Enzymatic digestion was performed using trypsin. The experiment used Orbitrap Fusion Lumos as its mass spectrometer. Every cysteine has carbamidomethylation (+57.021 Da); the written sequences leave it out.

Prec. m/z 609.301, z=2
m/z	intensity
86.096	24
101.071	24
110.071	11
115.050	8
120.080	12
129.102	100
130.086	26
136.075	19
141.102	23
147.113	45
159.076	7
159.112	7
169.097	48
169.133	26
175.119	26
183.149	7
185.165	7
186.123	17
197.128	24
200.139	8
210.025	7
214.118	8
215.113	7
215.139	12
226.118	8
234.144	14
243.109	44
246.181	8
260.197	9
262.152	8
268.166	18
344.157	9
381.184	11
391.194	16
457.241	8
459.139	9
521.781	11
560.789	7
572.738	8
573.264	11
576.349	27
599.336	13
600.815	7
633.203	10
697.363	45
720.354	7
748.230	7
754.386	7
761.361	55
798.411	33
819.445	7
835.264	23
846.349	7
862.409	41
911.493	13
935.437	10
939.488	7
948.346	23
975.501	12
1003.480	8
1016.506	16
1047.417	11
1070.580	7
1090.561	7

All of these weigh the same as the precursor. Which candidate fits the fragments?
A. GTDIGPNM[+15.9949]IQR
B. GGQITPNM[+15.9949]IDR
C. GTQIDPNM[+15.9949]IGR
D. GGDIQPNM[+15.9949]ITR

Option: B; peptide: GGQITPNM[+15.9949]IDR. Matching b and y ions: 2 for A, 8 for B, 2 for C and 2 for D.

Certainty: firm, 99%
Ions assigned: 175.119: y1, 761.361: y6, 381.184: y6^2, 862.409: y7, 975.501: y8, 115.050: b2, 243.109: b3, 457.241: b5, 697.363: y6-CH4SO, 798.411: y7-CH4SO, 911.493: y8-CH4SO, 215.113: a3, 86.096: Imm-L/I, 101.071: Imm-Q